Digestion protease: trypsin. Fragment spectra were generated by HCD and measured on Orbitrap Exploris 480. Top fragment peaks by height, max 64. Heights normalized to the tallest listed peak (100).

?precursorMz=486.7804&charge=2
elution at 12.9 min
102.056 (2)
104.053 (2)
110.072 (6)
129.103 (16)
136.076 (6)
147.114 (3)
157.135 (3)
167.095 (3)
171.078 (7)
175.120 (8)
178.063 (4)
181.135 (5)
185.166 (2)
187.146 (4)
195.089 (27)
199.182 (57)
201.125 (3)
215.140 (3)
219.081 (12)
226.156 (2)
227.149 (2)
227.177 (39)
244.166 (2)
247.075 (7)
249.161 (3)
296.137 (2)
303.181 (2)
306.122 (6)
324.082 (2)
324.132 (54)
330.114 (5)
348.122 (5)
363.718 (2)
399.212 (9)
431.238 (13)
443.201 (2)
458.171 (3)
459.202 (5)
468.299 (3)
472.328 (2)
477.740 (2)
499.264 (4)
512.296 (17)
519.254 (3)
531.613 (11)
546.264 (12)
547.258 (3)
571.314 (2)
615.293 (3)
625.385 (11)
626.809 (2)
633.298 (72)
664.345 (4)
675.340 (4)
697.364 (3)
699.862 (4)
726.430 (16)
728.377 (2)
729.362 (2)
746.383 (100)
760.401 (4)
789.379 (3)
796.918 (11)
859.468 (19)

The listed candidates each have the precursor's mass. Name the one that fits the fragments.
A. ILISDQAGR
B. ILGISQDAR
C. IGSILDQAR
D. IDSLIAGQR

A. b and y ions with a match: 8 for A, 4 for B, 2 for C and 4 for D.

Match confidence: 0.99
Assignments:
175.120  y1
199.182  a2
201.125  IS internal
227.177  b2
303.181  y3
431.238  y4
546.264  y5
615.293  y6-H2O
633.298  y6
728.377  y7-H2O
729.362  y7-NH3
746.383  y7
859.468  y8